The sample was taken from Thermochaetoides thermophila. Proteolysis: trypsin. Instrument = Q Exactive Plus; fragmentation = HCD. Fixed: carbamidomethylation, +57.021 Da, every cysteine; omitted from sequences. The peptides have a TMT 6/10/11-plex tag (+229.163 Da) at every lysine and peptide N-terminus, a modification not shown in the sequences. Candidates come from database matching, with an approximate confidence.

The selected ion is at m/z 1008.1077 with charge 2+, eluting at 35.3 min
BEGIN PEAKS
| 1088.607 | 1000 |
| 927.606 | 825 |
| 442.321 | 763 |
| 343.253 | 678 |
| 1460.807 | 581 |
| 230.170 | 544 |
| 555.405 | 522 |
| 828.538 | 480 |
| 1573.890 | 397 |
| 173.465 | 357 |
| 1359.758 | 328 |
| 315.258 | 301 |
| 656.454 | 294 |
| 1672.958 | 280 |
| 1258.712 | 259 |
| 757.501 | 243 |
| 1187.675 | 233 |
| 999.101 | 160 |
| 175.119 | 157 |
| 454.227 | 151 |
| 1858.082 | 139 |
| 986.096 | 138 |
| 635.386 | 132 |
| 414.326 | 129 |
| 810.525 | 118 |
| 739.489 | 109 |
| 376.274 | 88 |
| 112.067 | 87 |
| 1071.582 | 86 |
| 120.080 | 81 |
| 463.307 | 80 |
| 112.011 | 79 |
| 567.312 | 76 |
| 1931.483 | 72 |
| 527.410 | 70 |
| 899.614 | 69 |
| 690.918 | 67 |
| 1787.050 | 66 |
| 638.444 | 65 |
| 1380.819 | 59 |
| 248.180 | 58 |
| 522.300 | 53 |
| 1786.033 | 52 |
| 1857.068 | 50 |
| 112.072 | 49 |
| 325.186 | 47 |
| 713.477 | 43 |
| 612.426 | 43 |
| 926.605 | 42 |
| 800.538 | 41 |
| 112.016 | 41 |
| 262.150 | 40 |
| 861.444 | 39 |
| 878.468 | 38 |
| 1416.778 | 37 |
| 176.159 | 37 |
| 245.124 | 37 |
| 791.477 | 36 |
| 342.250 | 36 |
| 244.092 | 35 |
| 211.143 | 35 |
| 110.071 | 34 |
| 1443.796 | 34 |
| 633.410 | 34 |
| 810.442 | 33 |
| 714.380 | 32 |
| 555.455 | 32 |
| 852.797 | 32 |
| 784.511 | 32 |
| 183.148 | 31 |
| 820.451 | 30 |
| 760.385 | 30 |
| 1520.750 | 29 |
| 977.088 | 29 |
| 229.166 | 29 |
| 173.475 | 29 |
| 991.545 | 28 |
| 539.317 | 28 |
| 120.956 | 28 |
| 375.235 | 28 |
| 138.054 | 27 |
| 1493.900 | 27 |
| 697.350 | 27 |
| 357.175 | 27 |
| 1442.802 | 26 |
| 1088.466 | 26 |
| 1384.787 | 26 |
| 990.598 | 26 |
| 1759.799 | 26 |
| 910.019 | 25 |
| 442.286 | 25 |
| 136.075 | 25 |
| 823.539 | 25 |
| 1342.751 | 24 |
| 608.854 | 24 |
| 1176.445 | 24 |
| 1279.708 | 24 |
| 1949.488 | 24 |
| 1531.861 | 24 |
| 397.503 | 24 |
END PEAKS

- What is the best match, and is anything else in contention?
  LVLTTAVPLNELFLSR [99%]

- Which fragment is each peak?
  imm(F) = 120.08 | y(1) = 175.12 | int. PL-CO = 183.15 | int. PL = 211.14 | tag ion = 230.17 | int. NE = 244.09 | y(2)-NH3 = 245.12 | y(2) = 262.15 | a(1) = 315.26 | int. PLN = 325.19 | b(1) = 343.25 | int. LNE = 357.18 | y(3) = 375.24 | a(2) = 414.33 | b(2) = 442.32 | int. PLNE = 454.23 | y(4) = 522.30 | a(3) = 527.41 | b(3) = 555.41 | int. PLNEL = 567.31 | y(5) = 635.39 | b(4)-H2O = 638.44 | b(4) = 656.45 | int. PLNELF = 714.38 | b(5)-H2O = 739.49 | b(5) = 757.50 | a(6) = 800.54 | b(6)-H2O = 810.53 | b(6) = 828.54 | y(7)-NH3 = 861.44 | y(7) = 878.47 | a(7) = 899.61 | b(7) = 927.61 | precursor-H2O++ = 999.10 | y(9)-NH3 = 1071.58 | y(9) = 1088.61 | y(10) = 1187.68 | y(11) = 1258.71 | y(12) = 1359.76 | b(11) = 1380.82 | y(13)-H2O = 1442.80 | y(13)-H2O M+1 = 1443.80 | y(13) = 1460.81 | b(12) = 1493.90 | y(14) = 1573.89 | y(15) = 1672.96